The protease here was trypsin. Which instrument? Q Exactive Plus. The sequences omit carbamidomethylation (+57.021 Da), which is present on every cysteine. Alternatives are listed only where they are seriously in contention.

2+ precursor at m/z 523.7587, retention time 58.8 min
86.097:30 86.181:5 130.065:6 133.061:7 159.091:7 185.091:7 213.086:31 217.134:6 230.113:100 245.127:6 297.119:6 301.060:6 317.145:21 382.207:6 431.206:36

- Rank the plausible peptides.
  WPFWISPN - 0.95

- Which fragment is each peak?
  {"imm L/I": 86.10, "y_1": 133.06, "imm W": 159.09, "internal SP": 185.09, "y_2-NH3": 213.09, "internal PF-CO": 217.13, "y_2": 230.11, "internal PF": 245.13, "y_3": 317.15, "b_3": 431.21}

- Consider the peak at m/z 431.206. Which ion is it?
  The ion at m/z 431.206 is b_3, corresponding to the first 3 residues (WPF), charge 1+.

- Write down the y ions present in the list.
  y1, y2 and y3.